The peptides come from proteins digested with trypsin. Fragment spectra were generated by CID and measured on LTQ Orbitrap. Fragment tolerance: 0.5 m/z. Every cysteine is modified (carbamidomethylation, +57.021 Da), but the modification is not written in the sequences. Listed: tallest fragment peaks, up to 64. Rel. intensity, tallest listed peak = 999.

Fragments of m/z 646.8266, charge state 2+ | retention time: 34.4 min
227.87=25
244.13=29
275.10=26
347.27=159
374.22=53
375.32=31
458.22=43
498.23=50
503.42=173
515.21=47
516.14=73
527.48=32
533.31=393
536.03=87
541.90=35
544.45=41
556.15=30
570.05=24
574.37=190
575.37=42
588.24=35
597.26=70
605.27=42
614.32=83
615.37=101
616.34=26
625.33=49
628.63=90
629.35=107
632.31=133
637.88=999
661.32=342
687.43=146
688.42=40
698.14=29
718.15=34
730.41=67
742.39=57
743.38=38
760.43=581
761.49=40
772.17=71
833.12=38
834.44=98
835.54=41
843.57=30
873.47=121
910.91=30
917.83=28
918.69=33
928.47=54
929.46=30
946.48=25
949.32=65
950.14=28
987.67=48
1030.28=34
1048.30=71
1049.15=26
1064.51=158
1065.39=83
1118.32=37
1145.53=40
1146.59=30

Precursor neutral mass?
1291.639 Da, which is the difference m/z − 1.00728 multiplied by 2.

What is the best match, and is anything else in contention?
  FGTNLVQWGDR, probability 99%

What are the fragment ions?
prec-H2O++ 637.88 | y6 760.43 | y4 or b5 533.31 | y5 661.32 | y3 347.27 | b6 632.31 | y7 873.47 | b6-NH3 615.37 | y9-H2O++ 536.03 | b6-H2O 614.32 | b8-H2O 928.47 | y8 987.67 | y6 isotope 761.49 | y10 1145.53 | y10 isotope 1146.59 | b6-NH3 isotope 616.34 | b8 946.48